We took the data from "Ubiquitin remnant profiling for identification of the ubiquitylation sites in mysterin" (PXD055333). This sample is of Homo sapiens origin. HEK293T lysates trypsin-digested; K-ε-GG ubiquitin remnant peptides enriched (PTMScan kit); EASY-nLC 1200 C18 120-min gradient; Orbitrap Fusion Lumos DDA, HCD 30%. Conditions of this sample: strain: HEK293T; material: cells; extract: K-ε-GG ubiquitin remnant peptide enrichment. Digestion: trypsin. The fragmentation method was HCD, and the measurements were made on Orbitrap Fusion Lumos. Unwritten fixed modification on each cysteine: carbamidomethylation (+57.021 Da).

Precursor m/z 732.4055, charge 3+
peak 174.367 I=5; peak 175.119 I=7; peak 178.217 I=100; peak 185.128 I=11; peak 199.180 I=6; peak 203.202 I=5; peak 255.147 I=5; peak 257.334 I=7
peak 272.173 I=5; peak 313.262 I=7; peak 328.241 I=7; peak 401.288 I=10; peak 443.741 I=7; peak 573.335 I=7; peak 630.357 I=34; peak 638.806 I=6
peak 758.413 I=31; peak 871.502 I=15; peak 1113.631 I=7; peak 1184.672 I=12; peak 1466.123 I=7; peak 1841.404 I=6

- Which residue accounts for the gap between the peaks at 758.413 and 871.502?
  A gap of 113.089 fits leucine or isoleucine (L/I), residue mass 113.084.

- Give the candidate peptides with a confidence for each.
  IAIDNLEK(+114.04)AELLQGGDLLR [confident]

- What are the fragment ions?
  175.119 y1; 185.128 b2; 401.288 y3; 573.335 y5; 630.357 y6; 758.413 y7; 871.502 y8; 1113.631 y10; 1184.672 y11

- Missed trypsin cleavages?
  Count: 0.

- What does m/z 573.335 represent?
  That peak, m/z 573.335, is y5: the last 5 residues (GDLLR), charge 1+.

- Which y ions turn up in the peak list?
  y1, y3, y5, y6, y7, y8, y10 and y11.